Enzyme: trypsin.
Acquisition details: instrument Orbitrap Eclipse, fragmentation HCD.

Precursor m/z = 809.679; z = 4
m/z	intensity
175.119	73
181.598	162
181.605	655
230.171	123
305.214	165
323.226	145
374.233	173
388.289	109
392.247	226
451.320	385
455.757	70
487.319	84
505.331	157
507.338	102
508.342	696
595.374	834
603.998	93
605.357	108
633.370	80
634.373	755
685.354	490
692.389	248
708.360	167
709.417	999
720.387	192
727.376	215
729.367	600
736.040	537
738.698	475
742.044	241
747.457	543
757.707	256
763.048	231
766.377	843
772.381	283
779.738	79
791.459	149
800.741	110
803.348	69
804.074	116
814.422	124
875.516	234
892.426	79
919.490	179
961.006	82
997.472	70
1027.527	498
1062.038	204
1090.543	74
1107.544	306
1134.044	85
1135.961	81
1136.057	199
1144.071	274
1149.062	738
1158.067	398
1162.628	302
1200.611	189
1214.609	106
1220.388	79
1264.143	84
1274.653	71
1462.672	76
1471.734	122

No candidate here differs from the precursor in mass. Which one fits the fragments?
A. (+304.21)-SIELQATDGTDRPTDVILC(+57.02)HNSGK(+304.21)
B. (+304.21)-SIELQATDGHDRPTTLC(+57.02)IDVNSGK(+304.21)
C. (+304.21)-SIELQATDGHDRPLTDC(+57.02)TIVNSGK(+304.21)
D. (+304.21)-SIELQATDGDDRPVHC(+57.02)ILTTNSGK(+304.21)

Answer: C

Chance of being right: 99%
Annotated peaks:
y1 451.320
y2 508.342
y3 595.374
y4 709.417
b1 392.247
b2 505.331
b3 634.373
b4 747.457
b5 875.516
b8 1162.628
b11 1471.734
b12 2+ 814.422
b14 2+ 919.490
b16 2+ 1027.527
b16 3+ 685.354
b17 2+ 1107.544
b17 3+ 738.698
b18 2+ 1158.067
b18 3+ 772.381
b19 2+ 1214.609
b20 2+ 1264.143
y4-NH3 692.389
y5-NH3 791.459
b2-H2O 487.319
b15-H2O 2+ 961.006
b18-H2O 2+ 1149.062
whole tag 305.214